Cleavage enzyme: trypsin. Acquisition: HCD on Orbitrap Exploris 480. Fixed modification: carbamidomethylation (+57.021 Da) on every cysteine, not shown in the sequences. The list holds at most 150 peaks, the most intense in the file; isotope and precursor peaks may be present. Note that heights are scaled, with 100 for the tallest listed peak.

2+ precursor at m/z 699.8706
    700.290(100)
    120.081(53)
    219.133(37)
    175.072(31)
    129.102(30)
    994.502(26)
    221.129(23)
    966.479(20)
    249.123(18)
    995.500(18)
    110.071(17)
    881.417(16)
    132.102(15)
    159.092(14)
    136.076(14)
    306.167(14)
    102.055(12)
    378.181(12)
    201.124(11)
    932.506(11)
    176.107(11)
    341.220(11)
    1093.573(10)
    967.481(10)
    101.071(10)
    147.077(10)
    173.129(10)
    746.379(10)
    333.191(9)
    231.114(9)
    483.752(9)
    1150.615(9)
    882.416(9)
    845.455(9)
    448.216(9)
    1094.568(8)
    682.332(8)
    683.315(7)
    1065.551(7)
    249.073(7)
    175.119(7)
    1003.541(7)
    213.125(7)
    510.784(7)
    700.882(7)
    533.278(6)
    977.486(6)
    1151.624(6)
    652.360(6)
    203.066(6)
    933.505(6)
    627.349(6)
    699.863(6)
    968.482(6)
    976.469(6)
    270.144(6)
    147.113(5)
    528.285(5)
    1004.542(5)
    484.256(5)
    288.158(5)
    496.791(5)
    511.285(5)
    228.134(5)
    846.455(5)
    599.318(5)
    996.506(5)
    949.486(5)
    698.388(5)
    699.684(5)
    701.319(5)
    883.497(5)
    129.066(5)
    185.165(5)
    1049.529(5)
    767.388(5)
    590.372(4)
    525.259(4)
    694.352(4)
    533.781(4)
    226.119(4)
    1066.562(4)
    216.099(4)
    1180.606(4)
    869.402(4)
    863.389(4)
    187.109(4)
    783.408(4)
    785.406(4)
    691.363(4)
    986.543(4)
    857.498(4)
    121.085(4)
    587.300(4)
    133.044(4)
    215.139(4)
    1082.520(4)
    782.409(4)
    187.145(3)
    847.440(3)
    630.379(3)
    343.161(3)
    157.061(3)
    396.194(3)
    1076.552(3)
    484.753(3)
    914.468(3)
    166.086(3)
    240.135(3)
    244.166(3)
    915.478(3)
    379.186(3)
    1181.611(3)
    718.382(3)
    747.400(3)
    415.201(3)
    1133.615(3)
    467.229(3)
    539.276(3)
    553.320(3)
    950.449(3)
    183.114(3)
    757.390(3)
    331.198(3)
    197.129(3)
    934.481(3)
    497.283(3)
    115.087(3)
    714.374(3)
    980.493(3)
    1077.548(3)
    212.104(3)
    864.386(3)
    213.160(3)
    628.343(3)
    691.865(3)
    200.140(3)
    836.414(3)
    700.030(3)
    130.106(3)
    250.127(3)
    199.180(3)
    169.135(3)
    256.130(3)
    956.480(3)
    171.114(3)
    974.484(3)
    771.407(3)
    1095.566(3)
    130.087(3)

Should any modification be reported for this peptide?
No, there is none to report.

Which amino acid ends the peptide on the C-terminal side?
Leucine or isoleucine, i.e. L/I.

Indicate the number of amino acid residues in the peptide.
A total of 13 residues.

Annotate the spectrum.
120.081 [imm. F], 121.085 [imm. F isotope], 132.102 [y1], 201.124 [y2-H2O], 219.133 [y2], 221.129 [a2], 231.114 [b2-H2O], 249.123 [b2], 250.127 [b2 isotope], 288.158 [y3-H2O], 306.167 [y3], 343.161 [int. DNI], 378.181 [b3-H2O], 379.186 [b3-H2O isotope], 396.194 [b3], 467.229 [b4], 691.363 [precursor-NH3++], 691.865 [precursor-NH3++ isotope], 747.400 [y7], 881.417 [b8], 882.416 [b8 isotope], 932.506 [y9], 933.505 [y9 isotope], 977.486 [b9-NH3], 994.502 [b9], 995.500 [b9 isotope], 996.506 [b9 2nd isotope], 1003.541 [y10], 1004.542 [y10 isotope], 1076.552 [b10-NH3], 1077.548 [b10-NH3 isotope], 1093.573 [b10], 1094.568 [b10 isotope], 1095.566 [b10 2nd isotope], 1150.615 [y11], 1151.624 [y11 isotope], 1180.606 [b11], 1181.611 [b11 isotope]

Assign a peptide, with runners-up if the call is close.
FTFAGKDNIVSSL - 0.99

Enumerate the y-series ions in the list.
y1, y2, y3, y7, y9, y10 and y11.

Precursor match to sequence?
The deviation from the calculated m/z of 699.8668 is +5.4 ppm.

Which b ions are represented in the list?
b2, b3, b4, b8, b9, b10 and b11.

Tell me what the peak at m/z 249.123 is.
Peak at m/z 249.123, assigned b2: the first 2 residues (FT), charge 1+.